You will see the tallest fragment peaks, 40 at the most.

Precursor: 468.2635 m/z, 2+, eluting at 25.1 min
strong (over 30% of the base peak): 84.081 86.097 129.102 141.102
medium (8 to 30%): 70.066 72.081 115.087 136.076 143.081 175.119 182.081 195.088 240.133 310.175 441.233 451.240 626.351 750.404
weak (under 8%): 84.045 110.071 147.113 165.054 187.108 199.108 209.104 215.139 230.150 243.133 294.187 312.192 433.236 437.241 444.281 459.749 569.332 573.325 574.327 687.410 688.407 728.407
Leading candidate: [Carbamidomethyl]-KPTLEKY (15%) or KPTLE[Carbamidomethyl]KY (10%)
Precursor neutral mass: 934.512 Da
Ions assigned for the first candidate:
y1	182.08
y2	310.18
y6	750.40
b5	626.35
parent-NH3++	459.75
internal-PTL	312.19
internal-PTLE	441.23
internal-PTLEK	569.33
imm. P	70.07
imm. E-H2O	84.05
imm. K-NH3	84.08
imm. L/I	86.10
imm. Y	136.08

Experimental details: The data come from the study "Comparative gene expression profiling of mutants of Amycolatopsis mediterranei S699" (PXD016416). The biological material was derived from Amycolatopsis mediterranei S699. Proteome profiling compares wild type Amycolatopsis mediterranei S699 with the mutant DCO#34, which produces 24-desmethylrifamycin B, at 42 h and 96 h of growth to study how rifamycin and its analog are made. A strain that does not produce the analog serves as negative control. Conditions of this sample: material: cells. Proteolysis was carried out with trypsin. Instrument = Q Exactive.